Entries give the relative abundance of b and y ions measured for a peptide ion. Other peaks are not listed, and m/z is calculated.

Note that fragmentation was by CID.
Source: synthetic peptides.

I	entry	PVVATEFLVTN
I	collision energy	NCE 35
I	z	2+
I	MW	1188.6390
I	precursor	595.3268
mass      INTENSITY assignment
197.128   0.01      b2
234.108   0.39      y2
296.197   0.03      b3
333.177   0.14      y3
367.234   0.03      b4
446.261   0.29      y4
468.282   0.07      b5
722.372   0.06      y6
744.393   0.39      b7
823.420   0.03      y7
857.477   0.31      b8
894.457   0.03      y8
956.545   1.00      b9
993.525   0.01      y9
1057.593  0.34      b10
END

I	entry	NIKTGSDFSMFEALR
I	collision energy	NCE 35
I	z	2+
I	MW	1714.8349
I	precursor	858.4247
mass      INTENSITY assignment
288.203   0.01      y2
356.229   0.04      b3
359.240   0.08      y3
427.215   0.01      y7^2
457.277   0.08      b4
475.733   0.01      b9^2
488.283   0.06      y4
514.298   0.04      b5
541.253   0.01      b10^2
558.263   0.01      y9^2
601.330   0.02      b6
630.290   0.01      y11^2
635.351   0.10      y5
679.308   0.02      b12^2
714.827   0.02      b13^2
716.357   0.13      b7
744.861   1.00      y13^2
766.392   0.05      y6
801.403   0.12      y14^2
853.424   0.05      y7
863.426   0.01      b8
950.458   0.01      b9
1000.492  0.33      y8
1081.498  0.03      b10
1115.519  0.11      y9
1202.551  0.13      y10
1228.567  0.02      b11
1259.573  0.46      y11
1357.609  0.04      b12
1360.620  0.67      y12
1428.646  0.02      b13
1488.715  0.12      y13
1541.730  0.02      b14
END

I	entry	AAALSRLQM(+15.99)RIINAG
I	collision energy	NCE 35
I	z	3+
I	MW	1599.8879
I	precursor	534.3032
mass      INTENSITY assignment
214.119   0.05      b3
261.119   0.04      y3
285.672   0.01      b6^2
327.203   0.05      b4
342.214   0.01      b7^2
374.203   0.02      y4
406.243   0.02      b8^2
414.235   0.01      b5
459.745   0.01      y8^2
479.761   0.02      b9^2
487.287   0.08      y5
516.287   0.03      y9^2
557.811   0.01      b10^2
570.336   0.01      b6
594.338   0.05      y10^2
614.353   0.07      b11^2
637.854   0.26      y11^2
643.389   0.01      y6
670.895   0.27      b12^2
683.420   0.02      b7
694.396   0.17      y12^2
727.917   0.49      b13^2
729.914   1.00      y13^2
763.435   0.30      b14^2
765.433   0.05      y14^2
790.424   0.01      y7
811.478   0.01      b8
918.483   0.01      y8
958.514   0.01      b9
1031.567  0.01      y9
1187.668  0.01      y10
1274.700  0.01      y11
END